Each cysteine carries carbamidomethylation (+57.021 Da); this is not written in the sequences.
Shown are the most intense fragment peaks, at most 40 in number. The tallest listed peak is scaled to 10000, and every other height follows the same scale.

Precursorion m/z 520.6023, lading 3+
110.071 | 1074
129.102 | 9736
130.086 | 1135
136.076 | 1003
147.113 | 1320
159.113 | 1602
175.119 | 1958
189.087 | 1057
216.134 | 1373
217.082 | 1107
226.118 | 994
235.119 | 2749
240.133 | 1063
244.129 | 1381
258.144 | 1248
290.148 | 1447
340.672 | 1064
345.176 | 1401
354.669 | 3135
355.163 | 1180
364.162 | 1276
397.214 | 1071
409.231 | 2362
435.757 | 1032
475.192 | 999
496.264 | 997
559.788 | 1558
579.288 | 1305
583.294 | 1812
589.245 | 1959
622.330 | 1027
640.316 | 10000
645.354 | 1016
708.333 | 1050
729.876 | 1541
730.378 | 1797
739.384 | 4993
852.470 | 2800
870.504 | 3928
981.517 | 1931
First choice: SKEPHELVGSSPHR (prob. 0.99)
Elemental formula: C66H106N22O22
Calculated monoisotopic mass: 1558.7852 Da
Explained intensity: 59%
Observed mass: 1558.785 Da
Matched peaks: 110.071 is imm H, 175.119 is y1, 216.134 is b2, 226.118 is VGS-H2O internal, 235.119 is PH internal, 240.133 is KE-H2O internal, 244.129 is VGS internal, 258.144 is KE internal, 290.148 is b5^2, 345.176 is b3, 354.669 is b6^2, 364.162 is EPH internal, 409.231 is y3, 496.264 is y4, 559.788 is y10^2, 579.288 is b5, 583.294 is y5, 640.316 is y6, 708.333 is b6, 739.384 is y7, 852.470 is y8, 981.517 is y9

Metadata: Experimental condition: run type: standard. Precursor fragmentation: HCD. Material: synthetic peptides.